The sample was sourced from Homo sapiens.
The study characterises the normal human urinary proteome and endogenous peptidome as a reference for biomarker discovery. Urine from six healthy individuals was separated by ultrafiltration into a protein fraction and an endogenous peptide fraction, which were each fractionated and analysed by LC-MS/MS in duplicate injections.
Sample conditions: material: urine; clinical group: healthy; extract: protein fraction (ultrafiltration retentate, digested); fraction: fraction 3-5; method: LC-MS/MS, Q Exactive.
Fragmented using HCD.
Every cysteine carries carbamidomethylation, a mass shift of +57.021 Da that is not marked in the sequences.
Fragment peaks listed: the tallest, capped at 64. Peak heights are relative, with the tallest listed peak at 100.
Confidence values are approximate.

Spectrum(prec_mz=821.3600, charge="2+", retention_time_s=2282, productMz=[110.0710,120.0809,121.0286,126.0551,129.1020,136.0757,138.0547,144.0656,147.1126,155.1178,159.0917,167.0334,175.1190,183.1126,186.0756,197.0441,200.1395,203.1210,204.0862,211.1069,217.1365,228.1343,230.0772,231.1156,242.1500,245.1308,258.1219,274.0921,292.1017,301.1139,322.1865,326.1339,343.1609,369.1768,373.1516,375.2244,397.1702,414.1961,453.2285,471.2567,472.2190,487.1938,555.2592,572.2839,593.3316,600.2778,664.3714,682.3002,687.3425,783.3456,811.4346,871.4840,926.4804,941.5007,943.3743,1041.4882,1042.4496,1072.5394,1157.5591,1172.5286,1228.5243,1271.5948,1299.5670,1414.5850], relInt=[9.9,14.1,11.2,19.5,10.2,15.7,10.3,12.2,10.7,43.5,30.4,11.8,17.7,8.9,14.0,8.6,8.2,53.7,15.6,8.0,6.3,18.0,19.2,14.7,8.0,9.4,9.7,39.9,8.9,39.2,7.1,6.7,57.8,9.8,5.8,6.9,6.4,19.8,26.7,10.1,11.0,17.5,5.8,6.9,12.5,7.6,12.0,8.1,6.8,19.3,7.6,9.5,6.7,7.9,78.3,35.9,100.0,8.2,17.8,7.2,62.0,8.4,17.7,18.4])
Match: INDAWVCTNDMFR (99%)
Chemical formula: C70H104N20O22S2
Theoretical neutral mass: 1640.7075 Da
Precursor error: -1.3 ppm
Matched intensity: 55%
Bonds covered: 10 of 12
Source protein: Nuclear transport factor 2 (NUTF2, P61970)
Position in protein: 108-120
Neutral mass: 1640.705 Da
Peak identities: y8 = 1042.4496; y7 = 943.3743; y9 = 1228.5243; b3 = 343.1609; int(NDA) = 301.1139; imm(W) = 159.0917; y3 = 453.2285; b4 = 414.1961; y6 = 783.3456; int(ND) = 230.0772; y11 = 1414.5850; b2 = 228.1343; y1 = 175.1190; y10 = 1299.5670; int(NDAW) = 487.1938; imm(F) = 120.0809; int(DAWV) = 472.2190; int(AW) = 258.1219; a2 = 200.1395; y5 = 682.3002; b2-NH3 = 211.1069; b5 = 600.2778; y2 = 322.1865; a5 = 572.2839; b3-NH3 = 326.1339; b4-NH3 = 397.1702; int(DAW) = 373.1516